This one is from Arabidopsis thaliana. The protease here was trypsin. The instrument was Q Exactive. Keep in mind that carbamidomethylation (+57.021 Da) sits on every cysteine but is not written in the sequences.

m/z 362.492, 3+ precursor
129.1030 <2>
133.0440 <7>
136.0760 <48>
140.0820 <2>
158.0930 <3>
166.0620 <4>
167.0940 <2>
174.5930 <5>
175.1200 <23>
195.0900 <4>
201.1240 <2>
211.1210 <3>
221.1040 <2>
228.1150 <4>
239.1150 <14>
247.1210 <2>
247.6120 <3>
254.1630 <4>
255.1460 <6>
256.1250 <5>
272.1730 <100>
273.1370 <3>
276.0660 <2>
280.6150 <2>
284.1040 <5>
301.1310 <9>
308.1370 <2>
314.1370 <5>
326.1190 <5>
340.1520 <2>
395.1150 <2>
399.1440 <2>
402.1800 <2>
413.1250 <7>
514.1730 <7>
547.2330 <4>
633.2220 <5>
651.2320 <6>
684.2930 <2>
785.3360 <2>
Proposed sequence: YHTHCDPR
Estimated probability: 99%
Mods: only the fixed ones | Formula: C45H64N16O14S | Explained intensity: 79% | Cleavages seen: 6 of 7 | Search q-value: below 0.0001 | Residues whose order the peaks leave open: C5-D6
Fragment ions: y1 175.1200; y2 272.1730; y4 547.2330; y5 684.2930; y6 785.3360; y7 3+ 308.1370; b2 301.1310; b3 402.1800; y1-NH3 158.0930; y2-H2O 254.1630; y2-NH3 255.1460; a2 273.1370; HT-CO internal 211.1210; HT-H2O internal 221.1040; HT internal 239.1150; CD internal 276.0660; THC internal 399.1440; HCD internal 413.1250; THCD internal 514.1730; immonium C(cam) 133.0440; immonium Y 136.0760